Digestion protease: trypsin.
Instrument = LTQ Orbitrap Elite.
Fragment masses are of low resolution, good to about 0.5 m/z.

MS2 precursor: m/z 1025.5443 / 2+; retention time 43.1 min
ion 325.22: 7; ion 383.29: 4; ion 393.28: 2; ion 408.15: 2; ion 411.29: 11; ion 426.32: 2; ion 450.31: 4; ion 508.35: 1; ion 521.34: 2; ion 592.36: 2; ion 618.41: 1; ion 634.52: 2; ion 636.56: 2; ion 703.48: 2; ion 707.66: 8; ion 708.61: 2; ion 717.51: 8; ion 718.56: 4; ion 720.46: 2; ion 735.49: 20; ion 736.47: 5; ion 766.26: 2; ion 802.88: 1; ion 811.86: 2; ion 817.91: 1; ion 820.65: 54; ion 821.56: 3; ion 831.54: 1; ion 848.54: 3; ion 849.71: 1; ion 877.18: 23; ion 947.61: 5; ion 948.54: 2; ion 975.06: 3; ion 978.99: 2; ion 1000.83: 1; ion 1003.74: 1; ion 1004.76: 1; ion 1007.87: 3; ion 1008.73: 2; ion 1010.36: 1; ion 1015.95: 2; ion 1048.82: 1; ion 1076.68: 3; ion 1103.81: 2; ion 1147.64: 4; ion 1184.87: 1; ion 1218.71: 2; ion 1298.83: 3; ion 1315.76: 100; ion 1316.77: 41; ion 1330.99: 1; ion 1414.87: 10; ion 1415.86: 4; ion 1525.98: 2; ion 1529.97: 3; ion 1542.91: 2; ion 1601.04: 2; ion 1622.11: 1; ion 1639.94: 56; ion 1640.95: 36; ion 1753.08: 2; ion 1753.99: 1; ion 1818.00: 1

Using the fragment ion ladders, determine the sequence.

Precursor (2+) at m/z 1025.5443: neutral mass 2049.074 Da.

Take water plus a proton (19.018) as the start and read the y series from the C-terminus:
y(n) 450.31: +431.29 = a gap of unknown composition
y(n) 521.34: +71.03 = A
y(n) 592.36: +71.02 = A
y(n) 720.46: +128.10 = K/Q
y(n) 848.54: +128.08 = K/Q
y(n) 947.61: +99.07 = V
y(n) 1076.68: +129.07 = E
y(n) 1147.64: +70.96 = A
y(n) 1218.71: +71.07 = A
y(n) 1315.76: +97.05 = P
y(n) 1414.87: +99.11 = V
y(n) 1542.91: +128.04 = K/Q
y(n) 1639.94: +97.03 = P
y(n) 1753.08: +113.14 = L/I
Remainder from the last y ion to MH+: 297.00 = possibly C(+57.02) + H

b series from the N-terminal end, starting value H+ (1.007):
b(n) 411.29: +410.28 = a gap of unknown composition
b(n) 735.49: +324.20 = a gap of unknown composition
b(n) 1529.97: +794.48 = a gap of unknown composition

From these steps alone: <gap 297.00>LP(K/Q)VPAAEV(K/Q)(K/Q)AA<gap 431.29>. L stands for leucine or isoleucine, which have the same mass.

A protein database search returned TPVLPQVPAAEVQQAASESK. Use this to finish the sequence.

TPV accounts for the 297.00 gap (calc. 297.169).
SESK accounts for the 431.29 gap (calc. 431.202).
Whole peptide: calculated 2049.074 Da, measured 2049.074.

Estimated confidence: 99%
Assigned peaks:
mz,ion
1315.76,y(13)
1639.94,y(16)
820.65,y(16)(2+)
1316.77,y(13)+i
1640.95,y(16)+i
877.18,y(17)(2+)
735.49,b(7)
411.29,b(4)
1414.87,y(14)
707.66,a(7)
717.51,b(7)-18
736.47,b(7)+i
947.61,y(9)
1415.86,y(14)+i
383.29,a(4)
1147.64,y(11)
450.31,y(4)
1298.83,y(13)-17
848.54,y(8)
1529.97,b(15)
1076.68,y(10)
975.06,y(19)(2+)
720.46,y(7)
1218.71,y(12)
393.28,b(4)-18
521.34,y(5)
1753.08,y(17)
1525.98,y(15)-17
1542.91,y(15)
592.36,y(6)
948.54,y(9)+i
1753.99,y(17)+i
849.71,y(8)+i